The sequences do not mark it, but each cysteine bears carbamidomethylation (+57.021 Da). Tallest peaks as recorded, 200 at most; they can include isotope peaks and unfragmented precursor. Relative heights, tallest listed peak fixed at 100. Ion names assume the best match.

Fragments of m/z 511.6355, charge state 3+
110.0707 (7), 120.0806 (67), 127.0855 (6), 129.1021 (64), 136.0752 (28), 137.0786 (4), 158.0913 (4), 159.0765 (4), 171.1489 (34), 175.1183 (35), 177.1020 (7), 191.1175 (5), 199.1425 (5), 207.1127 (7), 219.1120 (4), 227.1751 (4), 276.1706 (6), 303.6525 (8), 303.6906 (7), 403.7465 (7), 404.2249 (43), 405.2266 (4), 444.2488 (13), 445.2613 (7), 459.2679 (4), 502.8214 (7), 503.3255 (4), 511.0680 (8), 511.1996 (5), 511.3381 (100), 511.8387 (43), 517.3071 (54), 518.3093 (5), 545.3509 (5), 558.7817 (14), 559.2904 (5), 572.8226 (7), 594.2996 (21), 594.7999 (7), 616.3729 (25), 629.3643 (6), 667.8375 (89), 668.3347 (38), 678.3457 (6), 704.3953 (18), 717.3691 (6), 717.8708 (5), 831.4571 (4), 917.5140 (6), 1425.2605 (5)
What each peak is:
| m/z | ion |
|---|---|
| 175.1183 | y_1+ +R |
| 404.2249 | y_4+ +ATG |
| 517.3071 | y_5+ +L |
| 616.3729 | y_6+ +V |
| 831.4571 | y_8+ +SQ |
| 572.8226 | y_11++ +KGQ |
| 629.3643 | y_12++ +L |
| 276.1706 | b_2+ +FK |
| 917.5140 | b_8+ |
| 459.2679 | b_8++ |
| 158.0913 | y_1-NH3+ |
| 159.0765 | internal-TG |
| 120.0806 | imm F |
| 405.2266 | y_4+ M+1 |
| 518.3093 | y_5+ M+1 |
Suggested sequence: FKLKGQSQVLATGR
Certainty: 0.98
PTMs: none
Chemical formula: C68H117N21O19
Calculated monoisotopic mass: 1531.8835 Da
Mass error: +0.8 ppm
Intensity explained: 31%
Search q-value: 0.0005
Order taken from the database: F1-K2, K4-Q6, S7-Q8, A11-G13

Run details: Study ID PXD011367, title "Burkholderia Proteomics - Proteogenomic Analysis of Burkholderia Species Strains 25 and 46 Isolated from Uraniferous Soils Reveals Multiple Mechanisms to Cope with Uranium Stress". Sample: Burkholderia sp. H5.7(2011). Conditions of this sample: strain: SRS-46; genome: SAMN08567954; material: cells; treatment: untreated (no uranium); dose: 0 µM uranium; time: 1 day; medium: 4 M medium with 0.04% yeast extract. The digest was prepared with trypsin. The instrument in this experiment was Q Exactive.